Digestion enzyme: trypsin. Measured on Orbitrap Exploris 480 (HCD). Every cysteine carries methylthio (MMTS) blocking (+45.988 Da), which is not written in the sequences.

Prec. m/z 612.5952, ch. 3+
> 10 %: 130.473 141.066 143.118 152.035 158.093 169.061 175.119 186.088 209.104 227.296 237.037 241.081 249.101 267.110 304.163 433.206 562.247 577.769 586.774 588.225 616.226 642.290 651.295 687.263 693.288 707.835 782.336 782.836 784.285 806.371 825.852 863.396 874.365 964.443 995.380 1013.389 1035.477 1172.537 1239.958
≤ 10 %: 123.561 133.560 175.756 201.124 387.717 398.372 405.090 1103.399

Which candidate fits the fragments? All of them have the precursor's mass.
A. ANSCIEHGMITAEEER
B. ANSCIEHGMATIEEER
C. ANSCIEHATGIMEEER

(C)
b and y ions with a match: 12 for A, 12 for B and 16 for C.

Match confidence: near certain
Fragment annotation:
ion	m/z
a2	158.093
b2-NH3	169.061
y1	175.119
b2	186.088
internal HA	209.104
internal SC	237.037
internal EH-H2O	249.101
internal EH	267.110
y2	304.163
b4-NH3	405.090
y3	433.206
y4	562.247
y10-H2O++	577.769
y10++	586.774
y11-H2O++	642.290
y11++	651.295
y5	693.288
y12++	707.835
y13++	782.336
y13++ 13C	782.836
b7-NH3	784.285
y6	806.371
y14++	825.852
y7	863.396
y15-NH3++	874.365
y8	964.443
b10-NH3	1013.389
y9	1035.477
y10	1172.537